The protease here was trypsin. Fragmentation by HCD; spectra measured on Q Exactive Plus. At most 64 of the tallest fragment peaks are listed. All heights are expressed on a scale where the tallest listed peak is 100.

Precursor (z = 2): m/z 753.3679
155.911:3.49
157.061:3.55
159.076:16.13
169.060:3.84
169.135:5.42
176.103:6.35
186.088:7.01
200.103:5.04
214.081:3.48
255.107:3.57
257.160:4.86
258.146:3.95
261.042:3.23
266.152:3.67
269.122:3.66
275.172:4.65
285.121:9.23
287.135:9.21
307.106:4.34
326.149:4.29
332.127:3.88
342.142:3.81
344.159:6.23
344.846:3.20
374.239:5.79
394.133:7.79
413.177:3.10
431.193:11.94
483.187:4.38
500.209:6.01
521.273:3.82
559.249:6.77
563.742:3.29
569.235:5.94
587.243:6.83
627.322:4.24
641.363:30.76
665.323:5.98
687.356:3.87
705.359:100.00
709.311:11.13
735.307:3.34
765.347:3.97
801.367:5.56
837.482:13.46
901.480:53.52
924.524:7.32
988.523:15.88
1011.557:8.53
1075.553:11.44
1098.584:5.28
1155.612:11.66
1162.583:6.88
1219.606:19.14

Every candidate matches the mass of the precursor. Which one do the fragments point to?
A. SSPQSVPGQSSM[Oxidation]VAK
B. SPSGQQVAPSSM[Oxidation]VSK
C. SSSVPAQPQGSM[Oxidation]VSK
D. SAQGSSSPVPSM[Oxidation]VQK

Choose D, SAQGSSSPVPSM[Oxidation]VQK.

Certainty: 99%
Marked peaks:
159.076	b2
186.088	QG internal
200.103	AQ internal
257.160	y2-H2O
258.146	y2-NH3
269.122	b3-H2O
275.172	y2
287.135	b3
326.149	b4-H2O
332.127	PSM[Oxidation] internal
344.159	b4
374.239	y3
413.177	b5-H2O
431.193	b5
500.209	b6-H2O
521.273	y4
587.243	b7-H2O
627.322	PVPSM[Oxidation]V internal
641.363	y6-CH4SO
665.323	y13-H2O++
687.356	y6-H2O
705.359	y6
801.367	b9
837.482	y8-CH4SO
901.480	y8
988.523	y9
1075.553	y10
1098.584	y11-CH4SO
1162.583	y11
1219.606	y12